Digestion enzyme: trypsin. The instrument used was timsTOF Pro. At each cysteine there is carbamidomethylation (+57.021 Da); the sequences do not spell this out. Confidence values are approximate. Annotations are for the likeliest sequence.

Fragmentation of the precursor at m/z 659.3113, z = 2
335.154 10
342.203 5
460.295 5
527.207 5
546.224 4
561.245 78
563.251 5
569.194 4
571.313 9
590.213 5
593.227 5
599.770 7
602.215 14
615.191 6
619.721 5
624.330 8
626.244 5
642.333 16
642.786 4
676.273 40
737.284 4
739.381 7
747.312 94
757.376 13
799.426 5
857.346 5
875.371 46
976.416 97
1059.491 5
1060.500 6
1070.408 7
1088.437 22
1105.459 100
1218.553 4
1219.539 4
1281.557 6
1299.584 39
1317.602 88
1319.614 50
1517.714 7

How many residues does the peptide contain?
Number of residues: 11.

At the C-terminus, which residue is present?
Arginine, i.e. R.

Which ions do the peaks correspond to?
y2 (335.154), y4 (561.245), y5 (676.273), y6 (747.312), y7 (875.371), y8 (976.416), y9 (1105.459), y10 (1218.553), b3 (342.203), b5 (571.313), b7 (757.376), y9-NH3 (1088.437), b6-H2O (624.330)

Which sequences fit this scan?
VIETQADPECR - firm

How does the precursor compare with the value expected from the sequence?
The mass error is +3.8 ppm, as the calculated m/z is 659.3088.

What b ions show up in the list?
b3, b5 and b7.

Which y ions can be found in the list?
y2, y4, y5, y6, y7, y8, y9 and y10.